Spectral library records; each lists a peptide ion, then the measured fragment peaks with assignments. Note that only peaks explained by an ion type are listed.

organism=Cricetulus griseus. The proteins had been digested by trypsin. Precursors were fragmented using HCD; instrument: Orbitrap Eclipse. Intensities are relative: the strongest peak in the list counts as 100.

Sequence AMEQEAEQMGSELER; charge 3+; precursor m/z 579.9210
173.092:6 <int. EA-CO>, 175.090:13 <a2>, 175.119:16 <y1>, 201.087:7 <int. EA>, 203.085:8 <b2>, 215.139:7 <int. EL-CO>, 240.098:14 <int. EQ-H2O>, 243.134:5 <int. EL>
258.109:12 <int. EQ>, 286.155:5 <y2-H2O>, 287.136:7 <y2-NH3>, 304.162:5 <y2>, 329.146:6 <int. QEA>, 332.128:5 <b3>, 417.247:16 <y3>, 460.186:7 <b4>
466.219:8 <y8-H2O++>, 546.290:14 <y4>, 589.230:13 <b5>, 633.322:24 <y5>, 660.267:13 <b6>, 672.333:8 <y6-H2O>, 690.343:100 <y6>, 789.310:13 <b7>
803.372:5 <y7-H2O>, 821.384:41 <y7>, 917.368:14 <b8>, 931.430:6 <y8-H2O>, 932.417:9 <y8-NH3>, 949.444:7 <y8>
How sure: 99%

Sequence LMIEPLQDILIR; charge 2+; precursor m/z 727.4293
175.119:20 <y1>, 217.137:44 <a2>, 245.132:58 <b2>, 358.216:13 <b3>, 374.175:8 <int. MIE>, 484.301:32 <y8++>, 487.258:8 <b4>, 514.372:8 <y4>
629.398:7 <y5>, 757.458:10 <y6>, 967.594:100 <y8>, 1096.635:32 <y9>, 1209.720:23 <y10>
How sure: 99%

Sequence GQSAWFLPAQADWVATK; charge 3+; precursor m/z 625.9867
159.092:24 <Imm-W>, 169.061:17 <b2-NH3>, 169.097:15 <int. PA>, 186.088:25 <b2>, 248.161:12 <y2>, 255.109:9 <b3-H2O>, 258.124:9 <int. AW>, 273.120:8 <b3>
297.156:25 <int. PAQ>, 306.161:10 <int. WF-CO>, 319.198:22 <y3>, 326.147:9 <b4-H2O>, 334.156:15 <int. WF>, 345.157:22 <int. SAW>, 368.194:7 <int. PAQA>, 405.193:8 <int. AWF>
418.267:10 <y4>, 450.734:8 <y8-H2O++>, 472.220:6 <int. ADWV>, 483.221:11 <int. PAQAD>, 492.225:15 <int. SAWF>, 530.238:6 <b5>, 535.271:12 <y10-NH3++>, 543.784:77 <y10++>
600.326:16 <y11++>, 604.347:20 <y5>, 649.310:5 <a6>, 659.295:10 <b6-H2O>, 669.300:6 <int. PAQADW>, 677.306:20 <b6>, 719.373:27 <y6>, 772.380:10 <b7-H2O>
790.407:53 <y7>, 900.459:5 <y8-H2O>, 901.445:13 <y8-NH3>, 918.469:38 <y8>, 989.507:28 <y9>, 1069.542:6 <y10-NH3>, 1086.559:100 <y10>, 1199.644:7 <y11>
How sure: 99%

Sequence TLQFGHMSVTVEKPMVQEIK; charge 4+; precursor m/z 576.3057
187.145:54 <a2>, 197.129:4 <b2-H2O>, 215.140:15 <b2>, 260.198:7 <y2>, 330.167:6 <int. TVE>, 422.735:6 <y7++>, 519.269:100 <b14+++>, 585.272:3 <int. PMVQE>
651.363:6 <y11++>, 654.008:9 <y17+++>, 696.694:5 <y18+++>, 734.386:4 <y19+++>, 744.409:6 <y13++>, 809.933:5 <y14++>, 810.434:5 <y14++ iso1>, 844.461:34 <y7>
906.966:5 <y16++>, 972.556:4 <y8>, 1101.600:4 <y9>
How sure: 99%

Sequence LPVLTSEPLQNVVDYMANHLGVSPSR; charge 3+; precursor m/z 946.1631
169.133:12 <int. PV-CO>, 175.119:29 <y1>, 183.149:22 <a2>, 197.128:19 <int. PV>, 211.144:35 <b2>, 215.139:8 <int. LT>, 310.213:65 <b3>, 339.202:9 <int. PLQ>
359.204:10 <y3>, 395.301:13 <a4>, 411.261:12 <int. PVLT>, 423.297:24 <b4>, 446.237:28 <y4>, 453.247:8 <int. PLQN>, 524.345:15 <b5>, 552.317:11 <int. PLQNV>
602.326:31 <y6>, 666.332:12 <y12++>, 715.410:20 <y7>, 722.408:16 <b7-H2O>, 740.419:23 <b7>, 852.470:10 <y8>, 908.468:11 <y25+++>, 908.800:21 <y25+++ iso1>
934.957:8 <y17-H2O++>, 940.492:17 <precursor-NH3+++>, 943.959:12 <y17++>, 966.516:14 <y9>, 1037.548:16 <y10>, 1040.514:10 <y19-NH3++>, 1049.032:100 <y19++>, 1113.551:15 <y20++>
1148.561:13 <y21-NH3++>, 1157.069:31 <y21++>, 1168.593:20 <y11>, 1207.594:53 <y22++>, 1264.134:28 <y23++>, 1313.667:14 <y24++>, 1331.655:18 <y12>, 1446.682:26 <y13>
1545.746:32 <y14>
How sure: 99%